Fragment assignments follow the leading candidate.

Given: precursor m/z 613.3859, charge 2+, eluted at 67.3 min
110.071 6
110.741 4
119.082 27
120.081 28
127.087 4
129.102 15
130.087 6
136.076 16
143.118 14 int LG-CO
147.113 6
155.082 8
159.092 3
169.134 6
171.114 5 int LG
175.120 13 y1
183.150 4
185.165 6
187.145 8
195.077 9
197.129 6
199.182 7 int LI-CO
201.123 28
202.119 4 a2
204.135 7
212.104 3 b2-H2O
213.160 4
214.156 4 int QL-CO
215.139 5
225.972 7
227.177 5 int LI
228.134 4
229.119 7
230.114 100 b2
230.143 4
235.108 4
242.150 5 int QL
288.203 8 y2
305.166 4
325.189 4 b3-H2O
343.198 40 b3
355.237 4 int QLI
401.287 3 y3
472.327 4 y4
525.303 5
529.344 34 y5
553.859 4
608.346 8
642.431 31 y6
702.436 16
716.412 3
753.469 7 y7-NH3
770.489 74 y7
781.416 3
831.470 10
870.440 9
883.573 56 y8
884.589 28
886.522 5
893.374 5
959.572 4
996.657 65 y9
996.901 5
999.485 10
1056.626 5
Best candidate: TQLIQLGALLR (prob. 99%)
Modified residues: none; Formula: C55H100N16O15; Calculated monoisotopic mass: 1224.7554 Da; Mass error: +1.5 ppm; Bonds covered: 9 of 10; Observed mass: 1224.757 Da

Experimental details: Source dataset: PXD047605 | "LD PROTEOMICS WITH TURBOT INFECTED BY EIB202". Organism: Scophthalmus maximus. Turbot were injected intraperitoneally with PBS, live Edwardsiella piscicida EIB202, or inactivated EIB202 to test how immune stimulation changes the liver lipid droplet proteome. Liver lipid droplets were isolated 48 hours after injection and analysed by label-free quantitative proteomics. Experimental condition: material: liver lipid droplets; time: 48 hours post-injection; treatment: PBS injection (control). Proteins were proteolysed with trypsin. MS/MS on Q Exactive HF, fragmentation by HCD.